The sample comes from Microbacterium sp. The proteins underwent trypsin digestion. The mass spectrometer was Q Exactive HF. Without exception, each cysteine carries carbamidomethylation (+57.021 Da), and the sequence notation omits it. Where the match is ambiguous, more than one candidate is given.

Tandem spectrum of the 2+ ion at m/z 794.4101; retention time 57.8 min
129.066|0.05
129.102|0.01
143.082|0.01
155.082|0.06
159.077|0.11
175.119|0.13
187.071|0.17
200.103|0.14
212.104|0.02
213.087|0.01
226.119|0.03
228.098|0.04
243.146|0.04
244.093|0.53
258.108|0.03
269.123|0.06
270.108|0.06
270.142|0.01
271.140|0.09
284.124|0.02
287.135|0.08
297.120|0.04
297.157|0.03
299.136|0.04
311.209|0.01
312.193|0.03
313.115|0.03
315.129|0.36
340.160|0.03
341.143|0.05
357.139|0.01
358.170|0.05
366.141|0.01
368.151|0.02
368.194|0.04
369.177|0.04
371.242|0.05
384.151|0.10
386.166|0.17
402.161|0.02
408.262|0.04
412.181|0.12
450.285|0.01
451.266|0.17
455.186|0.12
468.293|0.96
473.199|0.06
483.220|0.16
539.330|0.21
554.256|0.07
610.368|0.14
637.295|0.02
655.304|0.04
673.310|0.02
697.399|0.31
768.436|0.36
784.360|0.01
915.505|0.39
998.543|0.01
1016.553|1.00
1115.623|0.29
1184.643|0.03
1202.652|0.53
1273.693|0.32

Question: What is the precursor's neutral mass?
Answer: Result 1586.806 Da; calc: (m/z − 1.00728) × 2.

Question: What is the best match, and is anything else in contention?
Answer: DAGAASVTFASAAPPVR (firm)

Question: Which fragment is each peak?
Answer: int. AG (129.066) | int. AA (143.082) | a2+ (159.077) | y1+ (175.119) | b2+ (187.071) | int. AGA (200.103) | b3+ (244.093) | int. AGAA (271.140) | a4+ (287.135) | b4-H2O+ (297.120) | b4+ (315.129) | a5+ (358.170) | y3+ (371.242) | b5+ (386.166) | y4-H2O+ (450.285) | y4-NH3+ (451.266) | b6-H2O+ (455.186) | y4+ (468.293) | b6+ (473.199) | y5+ (539.330) | b7-H2O+ (554.256) | y6+ (610.368) | b8-H2O+ (655.304) | b8+ (673.310) | y7+ (697.399) | y8+ (768.436) | y9+ (915.505) | y10-H2O+ (998.543) | y10+ (1016.553) | y11+ (1115.623) | y12-H2O+ (1184.643) | y12+ (1202.652) | y13+ (1273.693)